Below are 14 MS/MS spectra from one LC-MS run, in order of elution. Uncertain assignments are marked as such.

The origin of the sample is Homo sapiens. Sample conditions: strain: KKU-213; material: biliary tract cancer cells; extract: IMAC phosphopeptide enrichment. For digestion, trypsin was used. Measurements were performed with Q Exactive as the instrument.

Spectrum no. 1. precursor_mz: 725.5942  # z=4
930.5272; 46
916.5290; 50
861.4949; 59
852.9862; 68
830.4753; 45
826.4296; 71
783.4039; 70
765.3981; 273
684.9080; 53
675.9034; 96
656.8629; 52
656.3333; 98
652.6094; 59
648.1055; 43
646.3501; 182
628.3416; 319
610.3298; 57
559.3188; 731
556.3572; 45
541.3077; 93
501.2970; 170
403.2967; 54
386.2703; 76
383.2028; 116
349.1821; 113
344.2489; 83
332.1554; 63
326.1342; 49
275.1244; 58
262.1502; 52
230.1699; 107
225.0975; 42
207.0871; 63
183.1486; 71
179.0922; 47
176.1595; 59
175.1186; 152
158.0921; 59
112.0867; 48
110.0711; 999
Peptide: [TMT6plex]-RDK[TMT6plex]PRS[Phospho]TS[Phospho]PAGQHHS[Phospho]PISSR, tentative, 40%; [TMT6plex]-RDK[TMT6plex]PRST[Phospho]S[Phospho]PAGQHHS[Phospho]PISSR, speculative, 30%; [TMT6plex]-RDK[TMT6plex]PRS[Phospho]T[Phospho]SPAGQHHS[Phospho]PISSR, speculative, 10%; [TMT6plex]-RDK[TMT6plex]PRS[Phospho]T[Phospho]S[Phospho]PAGQHHSPISSR, speculative, 5%
The site of the modification is ambiguous.
Fragment assignments, taking the likeliest candidate: 110.0711 = imm(H), 559.3188 = y5, 628.3416 = y6-H3PO4, 765.3981 = y7-H3PO4, 501.2970 = b2, 175.1186 = y1, 383.2028 = y7-H3PO4++, 349.1821 = y3, 230.1699 = tag ion, 541.3077 = y5-H2O, 386.2703 = b1, 332.1554 = y3-NH3, 158.0921 = y1-NH3, 275.1244 = internal HH, 262.1502 = y2, 112.0867 = imm(R-NH3), 556.3572 = b5++

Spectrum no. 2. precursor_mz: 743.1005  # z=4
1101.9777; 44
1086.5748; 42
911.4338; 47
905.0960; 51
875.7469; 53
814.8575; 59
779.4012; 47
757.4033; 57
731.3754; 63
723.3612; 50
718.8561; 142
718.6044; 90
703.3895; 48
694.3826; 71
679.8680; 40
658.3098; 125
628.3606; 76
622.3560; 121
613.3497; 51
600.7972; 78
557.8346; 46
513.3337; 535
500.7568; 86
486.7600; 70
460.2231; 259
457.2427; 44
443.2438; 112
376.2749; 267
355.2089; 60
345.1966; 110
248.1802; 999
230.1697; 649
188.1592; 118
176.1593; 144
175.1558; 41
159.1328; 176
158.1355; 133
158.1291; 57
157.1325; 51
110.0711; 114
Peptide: [TMT6plex]-DVPEDVAQEM[Oxidation]VESGYVC[Carbamidomethyl]EGDHK[TMT6plex] with an M+2 precursor, tentative, 50%
Fragment assignments: 230.1697 = tag ion, 513.3337 = y2, 376.2749 = y1, 110.0711 = imm(H), 345.1966 = b1, 628.3606 = y3

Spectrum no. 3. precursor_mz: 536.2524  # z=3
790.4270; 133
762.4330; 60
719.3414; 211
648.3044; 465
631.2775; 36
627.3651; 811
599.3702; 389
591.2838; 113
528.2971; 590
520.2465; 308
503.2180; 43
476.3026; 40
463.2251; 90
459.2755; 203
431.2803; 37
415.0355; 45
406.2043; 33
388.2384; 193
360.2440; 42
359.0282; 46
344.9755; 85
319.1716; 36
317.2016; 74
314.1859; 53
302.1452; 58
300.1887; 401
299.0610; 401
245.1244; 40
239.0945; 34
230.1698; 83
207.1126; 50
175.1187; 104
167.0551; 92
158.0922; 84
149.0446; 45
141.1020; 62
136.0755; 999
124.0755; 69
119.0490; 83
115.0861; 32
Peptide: [TMT6plex]-SAAS[Phospho]VYAGAGGSGSR, firm, 99%
Fragment assignments: 136.0755 = imm(Y), 627.3651 = b5-H3PO4, 528.2971 = b4-H3PO4, 648.3044 = y8, 520.2465 = y6, 719.3414 = y9, 459.2755 = b3, 388.2384 = b2, 790.4270 = b6-H3PO4, 591.2838 = y7, 175.1187 = y1, 463.2251 = y5, 158.0922 = y1-NH3, 230.1698 = tag ion, 317.2016 = b1, 302.1452 = y3-NH3, 503.2180 = y6-NH3, 360.2440 = a2, 245.1244 = y2-NH3, 431.2803 = a3, 319.1716 = y3, 631.2775 = y8-NH3, 406.2043 = y4

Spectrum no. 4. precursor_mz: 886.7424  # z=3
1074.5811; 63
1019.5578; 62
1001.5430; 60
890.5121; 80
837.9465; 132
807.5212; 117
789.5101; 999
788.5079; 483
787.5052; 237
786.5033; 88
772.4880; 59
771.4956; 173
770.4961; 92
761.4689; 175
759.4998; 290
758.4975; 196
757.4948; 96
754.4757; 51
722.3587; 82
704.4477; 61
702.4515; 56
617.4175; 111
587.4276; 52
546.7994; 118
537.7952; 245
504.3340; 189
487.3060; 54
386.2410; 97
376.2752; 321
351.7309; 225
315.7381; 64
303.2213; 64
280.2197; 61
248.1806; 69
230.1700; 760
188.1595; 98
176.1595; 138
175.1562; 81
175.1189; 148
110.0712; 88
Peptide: [TMT6plex]-K[TMT6plex]N[Deamidated]SS[Phospho]T[Phospho]DQGSDEEGSLQK[TMT6plex], fair, 65%; [TMT6plex]-K[TMT6plex]NS[Phospho]S[Phospho]TDQGSDEEGSLQK[TMT6plex] with an M+1 precursor, speculative, 5%
Fragment assignments, taking the likeliest candidate: 230.1700 = tag ion, 376.2752 = y1, 351.7309 = b2++, 504.3340 = y2, 761.4689 = y5, 617.4175 = y3, 386.2410 = b3-H2O++, 890.5121 = y6, 1019.5578 = y7, 704.4477 = y4, 1001.5430 = y7-H2O, 702.4515 = b2, 487.3060 = y2-NH3, 587.4276 = b1

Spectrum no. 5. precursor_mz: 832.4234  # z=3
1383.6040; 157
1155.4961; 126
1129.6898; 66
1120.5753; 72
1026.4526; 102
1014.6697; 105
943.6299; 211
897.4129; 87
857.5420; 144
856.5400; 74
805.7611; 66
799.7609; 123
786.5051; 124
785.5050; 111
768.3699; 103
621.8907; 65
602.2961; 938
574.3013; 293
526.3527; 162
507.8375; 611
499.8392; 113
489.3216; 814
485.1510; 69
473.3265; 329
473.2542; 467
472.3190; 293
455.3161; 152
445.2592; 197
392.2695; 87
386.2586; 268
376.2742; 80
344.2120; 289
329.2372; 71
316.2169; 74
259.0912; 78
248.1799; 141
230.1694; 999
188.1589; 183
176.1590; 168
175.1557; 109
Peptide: no peptide assigned

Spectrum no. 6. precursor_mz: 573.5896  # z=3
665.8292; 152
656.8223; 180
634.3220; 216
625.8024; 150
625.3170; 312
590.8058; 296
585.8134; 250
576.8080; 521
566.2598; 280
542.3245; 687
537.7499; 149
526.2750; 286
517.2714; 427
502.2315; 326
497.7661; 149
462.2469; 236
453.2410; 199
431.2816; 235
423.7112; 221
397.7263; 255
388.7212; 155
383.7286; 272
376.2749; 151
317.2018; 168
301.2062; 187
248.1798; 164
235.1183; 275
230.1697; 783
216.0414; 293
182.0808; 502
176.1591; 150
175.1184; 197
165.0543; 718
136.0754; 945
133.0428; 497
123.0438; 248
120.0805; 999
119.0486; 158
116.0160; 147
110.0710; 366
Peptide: [TMT6plex]-SRS[Phospho]PHEAGFC[Carbamidomethyl]VY, firm, 98%
Fragment assignments: 120.0805 = imm(F), 136.0754 = imm(Y), 230.1697 = tag ion, 542.3245 = b3-H3PO4, 182.0808 = y1, 133.0428 = imm(C(cam)), 517.2714 = b8-H3PO4++, 110.0710 = imm(H), 502.2315 = b6++, 590.8058 = b9-H3PO4++, 566.2598 = b8++, 235.1183 = internal PH, 453.2410 = b6-H3PO4++, 317.2018 = b1, 388.7212 = b5-H3PO4++, 537.7499 = b7++

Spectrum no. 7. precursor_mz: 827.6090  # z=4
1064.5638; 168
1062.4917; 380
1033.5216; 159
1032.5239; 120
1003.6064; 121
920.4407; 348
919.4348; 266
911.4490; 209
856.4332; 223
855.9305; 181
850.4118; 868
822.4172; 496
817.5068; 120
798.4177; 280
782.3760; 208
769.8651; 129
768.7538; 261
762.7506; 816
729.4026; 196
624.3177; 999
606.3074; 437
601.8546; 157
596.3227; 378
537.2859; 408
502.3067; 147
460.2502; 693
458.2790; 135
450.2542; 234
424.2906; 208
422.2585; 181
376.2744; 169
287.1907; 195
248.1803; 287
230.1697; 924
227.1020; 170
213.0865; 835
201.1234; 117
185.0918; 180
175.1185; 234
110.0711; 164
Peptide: [TMT6plex]-GYSSPEPDIQDS[Phospho]S[Phospho]GS[Phospho]EAQSVK[TMT6plex]PSTR, good, 95%
Fragment assignments: 624.3177 = b4, 230.1697 = tag ion, 850.4118 = b6, 213.0865 = internal PD, 460.2502 = y4, 822.4172 = a6, 606.3074 = b4-H2O, 537.2859 = b3, 1062.4917 = b8, 596.3227 = a4, 175.1185 = y1, 450.2542 = b2, 729.4026 = y12-H3PO4++, 287.1907 = b1, 422.2585 = a2, 185.0918 = internal SP, 227.1020 = internal PE, 601.8546 = y9++, 502.3067 = y7++, 769.8651 = y12-NH3++, 1003.6064 = y7, 817.5068 = y5

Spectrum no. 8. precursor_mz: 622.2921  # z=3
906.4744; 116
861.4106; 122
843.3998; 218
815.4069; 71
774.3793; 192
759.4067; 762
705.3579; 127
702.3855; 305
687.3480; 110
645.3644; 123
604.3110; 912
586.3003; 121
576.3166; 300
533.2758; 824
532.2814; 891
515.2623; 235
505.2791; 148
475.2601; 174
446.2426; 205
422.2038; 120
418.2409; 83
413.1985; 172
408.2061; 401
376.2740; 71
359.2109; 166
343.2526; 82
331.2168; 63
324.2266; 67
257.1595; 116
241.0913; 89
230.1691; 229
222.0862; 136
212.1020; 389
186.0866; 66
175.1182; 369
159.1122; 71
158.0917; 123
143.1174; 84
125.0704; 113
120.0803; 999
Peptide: [TMT6plex]-Q[Deamidated]S[Phospho]SATSSFGGLGGGSVR, good, 90%
Fragment assignments: 120.0803 = imm(F), 532.2814 = y6, 759.4067 = y9, 175.1182 = y1, 702.3855 = y8, 515.2623 = b3-H3PO4, 230.1691 = tag ion, 774.3793 = b6-H3PO4, 475.2601 = y5, 359.2109 = b1, 645.3644 = y7, 158.0917 = y1-NH3, 861.4106 = b7-H3PO4, 586.3003 = b4-H3PO4, 257.1595 = y2-NH3, 906.4744 = y10, 687.3480 = b5-H3PO4, 418.2409 = y4, 331.2168 = a1

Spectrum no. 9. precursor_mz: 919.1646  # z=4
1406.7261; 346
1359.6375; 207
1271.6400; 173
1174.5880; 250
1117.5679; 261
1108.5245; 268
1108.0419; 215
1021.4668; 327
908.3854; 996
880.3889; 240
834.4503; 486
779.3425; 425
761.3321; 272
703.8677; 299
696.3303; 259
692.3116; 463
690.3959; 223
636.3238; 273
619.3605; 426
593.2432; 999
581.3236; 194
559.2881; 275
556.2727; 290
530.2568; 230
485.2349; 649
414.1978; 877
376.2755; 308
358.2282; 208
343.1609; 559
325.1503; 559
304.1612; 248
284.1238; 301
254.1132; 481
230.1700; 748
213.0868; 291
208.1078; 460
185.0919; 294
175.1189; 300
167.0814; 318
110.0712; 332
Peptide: [TMT6plex]-C[Carbamidomethyl]SDVS[Phospho]ELSSSPPGPYHQEPYVC[Carbamidomethyl]K[TMT6plex]PEER with an M+1 precursor, speculative, 20%; [TMT6plex]-C[Carbamidomethyl]S[Phospho]DVSELSSSPPGPYHQEPYVC[Carbamidomethyl]K[TMT6plex]PEER with an M+1 precursor, speculative, 15%; [TMT6plex]-C[Carbamidomethyl]SDVSELSSS[Phospho]PPGPYHQEPYVC[Carbamidomethyl]K[TMT6plex]PEER with an M+1 precursor, speculative, 10%; [TMT6plex]-C[Carbamidomethyl]SDVSELSSSPPGPY[Phospho]HQEPYVC[Carbamidomethyl]K[TMT6plex]PEER with an M+1 precursor, speculative, 5%
The site of the modification is ambiguous.
Fragment assignments, taking the likeliest candidate: 230.1700 = tag ion, 1406.7261 = y9, 110.0712 = imm(H), 175.1189 = y1, 703.8677 = y9++, 304.1612 = y2, 530.2568 = y4, 1108.0419 = y16++

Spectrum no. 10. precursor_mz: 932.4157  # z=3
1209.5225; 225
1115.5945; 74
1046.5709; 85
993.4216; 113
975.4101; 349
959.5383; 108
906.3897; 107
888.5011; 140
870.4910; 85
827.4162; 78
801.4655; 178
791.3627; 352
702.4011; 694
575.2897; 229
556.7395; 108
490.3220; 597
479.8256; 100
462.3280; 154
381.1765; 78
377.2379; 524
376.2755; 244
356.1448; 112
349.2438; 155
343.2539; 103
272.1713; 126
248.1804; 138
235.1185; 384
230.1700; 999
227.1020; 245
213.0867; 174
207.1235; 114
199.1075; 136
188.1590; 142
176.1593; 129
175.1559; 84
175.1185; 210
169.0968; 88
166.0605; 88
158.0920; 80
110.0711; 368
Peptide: [TMT6plex]-FLPDVSASSPEEPHS[Phospho]DSEGAGSGAR, good, 95%
Fragment assignments: 230.1700 = tag ion, 702.4011 = b4, 490.3220 = b2, 377.2379 = b1, 235.1185 = internal PH, 110.0711 = imm(H), 791.3627 = y9, 975.4101 = y11-H3PO4, 227.1020 = internal PE, 575.2897 = y7, 1209.5225 = y13-H3PO4, 175.1185 = y1, 801.4655 = b5, 213.0867 = internal PD, 349.2438 = a1, 462.3280 = a2, 888.5011 = b6, 199.1075 = internal PE-CO, 207.1235 = internal PH-CO, 356.1448 = internal PEE, 556.7395 = y12-H3PO4++, 959.5383 = b7, 906.3897 = y10, 1046.5709 = b8, 870.4910 = b6-H2O, 158.0920 = y1-NH3, 1115.5945 = b9-H2O

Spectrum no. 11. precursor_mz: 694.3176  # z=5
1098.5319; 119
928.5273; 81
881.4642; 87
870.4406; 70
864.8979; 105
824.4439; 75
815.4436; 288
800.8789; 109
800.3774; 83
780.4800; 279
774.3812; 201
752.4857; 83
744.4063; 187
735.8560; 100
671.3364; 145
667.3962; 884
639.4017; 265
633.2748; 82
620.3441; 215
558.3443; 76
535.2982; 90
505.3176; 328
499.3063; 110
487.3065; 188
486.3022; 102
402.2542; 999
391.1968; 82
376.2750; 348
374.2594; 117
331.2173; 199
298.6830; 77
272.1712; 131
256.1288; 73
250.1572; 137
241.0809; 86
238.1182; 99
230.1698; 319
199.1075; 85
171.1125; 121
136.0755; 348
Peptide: [TMT6plex]-TAPPALPTGYDS[Phospho]EEEEESRPMSYDEK[TMT6plex] with an M+1 precursor, tentative, 45%; [TMT6plex]-TAPPALPT[Phospho]GYDSEEEEESRPMSYDEK[TMT6plex] with an M+1 precursor, tentative, 40%; [TMT6plex]-TAPPALPTGY[Phospho]DSEEEEESRPMSYDEK[TMT6plex] with an M+1 precursor, speculative, 15%
The site of the modification is ambiguous.
Fragment assignments, taking the likeliest candidate: 402.2542 = b2, 667.3962 = b5, 136.0755 = imm(Y), 376.2750 = y1, 505.3176 = y2, 230.1698 = tag ion, 780.4800 = b6, 639.4017 = a5, 620.3441 = y3, 331.2173 = b1, 487.3065 = y2-H2O, 671.3364 = y9++, 171.1125 = internal PT-CO, 1098.5319 = y7, 374.2594 = a2, 499.3063 = b3, 800.8789 = y11++ isotope, 864.8979 = y12++, 735.8560 = y10++, 238.1182 = internal PTG-H2O, 199.1075 = internal PT, 752.4857 = a6, 800.3774 = y11++, 256.1288 = internal PTG, 870.4406 = y5

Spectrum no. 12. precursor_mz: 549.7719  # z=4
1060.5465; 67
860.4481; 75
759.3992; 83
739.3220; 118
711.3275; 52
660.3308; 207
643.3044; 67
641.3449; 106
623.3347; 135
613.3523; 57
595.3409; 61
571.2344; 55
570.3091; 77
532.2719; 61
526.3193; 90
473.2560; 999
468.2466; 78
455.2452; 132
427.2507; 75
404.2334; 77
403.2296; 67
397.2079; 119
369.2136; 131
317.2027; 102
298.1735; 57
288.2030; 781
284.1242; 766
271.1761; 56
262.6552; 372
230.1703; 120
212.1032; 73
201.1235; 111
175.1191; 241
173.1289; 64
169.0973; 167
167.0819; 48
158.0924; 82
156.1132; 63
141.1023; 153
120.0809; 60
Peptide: [TMT6plex]-SSS[Phospho]PAPADIAQTVQEDLR with an M+2 precursor, good, 95%
Fragment assignments: 473.2560 = b3-H3PO4, 288.2030 = y2, 284.1242 = internal PAD, 175.1191 = y1, 660.3308 = y5, 169.0973 = internal PA, 141.1023 = internal PA-CO, 230.1703 = tag ion, 397.2079 = internal PADI, 739.3220 = b5, 201.1235 = internal TV, 641.3449 = b5-H3PO4, 317.2027 = b1, 759.3992 = y6, 158.0924 = y1-NH3, 468.2466 = internal PADIA, 404.2334 = b2, 570.3091 = b4-H3PO4, 860.4481 = y7, 643.3044 = y5-NH3, 403.2296 = y3, 173.1289 = internal TV-CO, 532.2719 = y4, 271.1761 = y2-NH3, 571.2344 = b3, 711.3275 = a5

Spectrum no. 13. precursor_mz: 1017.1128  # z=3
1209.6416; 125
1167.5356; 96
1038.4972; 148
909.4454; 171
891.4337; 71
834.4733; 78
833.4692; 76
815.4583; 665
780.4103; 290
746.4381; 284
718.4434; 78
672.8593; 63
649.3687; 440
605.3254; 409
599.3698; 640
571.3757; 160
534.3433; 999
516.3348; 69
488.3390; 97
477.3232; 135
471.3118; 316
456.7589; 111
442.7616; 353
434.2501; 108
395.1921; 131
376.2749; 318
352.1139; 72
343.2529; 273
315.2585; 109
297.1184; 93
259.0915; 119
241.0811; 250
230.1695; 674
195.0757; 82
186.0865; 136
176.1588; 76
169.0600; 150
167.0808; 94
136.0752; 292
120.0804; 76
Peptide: [TMT6plex]-LQQFSPLS[Phospho]DY[Phospho]EGQEEEMN[Deamidated]GTK[TMT6plex], good, 90%
Fragment assignments: 534.3433 = y3, 230.1695 = tag ion, 815.4583 = b5-H2O, 599.3698 = b3, 649.3687 = y4, 376.2749 = y1, 471.3118 = b2, 136.0752 = imm(Y), 780.4103 = y5, 746.4381 = b4, 343.2529 = b1, 241.0811 = internal EE-H2O, 909.4454 = y6, 571.3757 = a3, 1038.4972 = y7, 186.0865 = internal GQ, 477.3232 = y2, 259.0915 = internal EE, 315.2585 = a1, 1167.5356 = y8, 718.4434 = a4, 834.4733 = b5 isotope, 120.0804 = imm(F), 833.4692 = b5, 891.4337 = y6-H2O, 516.3348 = y3-H2O

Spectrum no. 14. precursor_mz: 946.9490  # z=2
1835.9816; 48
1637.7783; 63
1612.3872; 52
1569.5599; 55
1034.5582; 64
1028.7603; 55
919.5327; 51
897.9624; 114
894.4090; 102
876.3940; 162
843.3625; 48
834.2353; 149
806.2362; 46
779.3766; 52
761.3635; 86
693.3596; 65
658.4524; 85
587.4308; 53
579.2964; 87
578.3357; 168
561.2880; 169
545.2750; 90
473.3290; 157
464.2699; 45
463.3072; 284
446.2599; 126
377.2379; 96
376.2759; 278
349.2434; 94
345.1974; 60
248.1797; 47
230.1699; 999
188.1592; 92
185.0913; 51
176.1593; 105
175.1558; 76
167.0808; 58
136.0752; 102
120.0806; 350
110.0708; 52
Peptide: [TMT6plex]-FS[Phospho]DAEDLIDDSK[TMT6plex], firm, 99%
Fragment assignments: 230.1699 = tag ion, 120.0806 = imm(F), 463.3072 = y2, 376.2759 = y1, 561.2880 = b3-H3PO4, 578.3357 = y3, 876.3940 = b6-H3PO4, 446.2599 = b2-H3PO4, 897.9624 = p-H3PO4++, 377.2379 = b1, 349.2434 = a1, 761.3635 = b5-H3PO4, 693.3596 = y4, 1034.5582 = y7, 919.5327 = y6